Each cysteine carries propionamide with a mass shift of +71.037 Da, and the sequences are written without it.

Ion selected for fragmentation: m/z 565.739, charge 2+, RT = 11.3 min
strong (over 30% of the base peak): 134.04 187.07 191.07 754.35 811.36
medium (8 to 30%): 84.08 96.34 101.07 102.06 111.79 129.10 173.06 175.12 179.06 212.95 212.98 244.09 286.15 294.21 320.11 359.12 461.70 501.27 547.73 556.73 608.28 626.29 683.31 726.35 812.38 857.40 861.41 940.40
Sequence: ERGPGEGAGEGD, 99%
Chemical formula: C43H67N15O21
Theoretical neutral mass: 1129.4636 Da
Matched intensity: 72%
Backbone bonds with an ion: 7 of 11
From protein: Solute carrier family 26 member 1 (SLC26A1, A0A3Q1M3P2)
Measured neutral mass: 1129.463 Da
Cleavage: one end was not made by the enzyme
Residues whose order the peaks leave open: E1-R2, G3-E6
Marked peaks:
- 102.06: a1+
- 134.04: y1+
- 173.06: y2-H2O+
- 187.07: int. GE
- 191.07: y2+
- 244.09: int. GEG
- 286.15: b2+
- 320.11: y3+
- 359.12: y4-H2O+
- 461.70: b10-H2O++
- 556.73: p-H2O++
- 608.28: b6-H2O+
- 626.29: b6+
- 683.31: b7+
- 726.35: a8+
- 754.35: b8+
- 811.36: b9+
- 940.40: b10+

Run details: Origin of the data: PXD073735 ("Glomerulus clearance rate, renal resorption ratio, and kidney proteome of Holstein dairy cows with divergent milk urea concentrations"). The sample comes from Bos taurus. Recorded for this sample: strain: German Holstein; material: kidney cortex and medulla; medium: total mixed ration, 15% crude protein. Enzyme used for proteolysis: trypsin. Spectra were acquired on Q Exactive HF.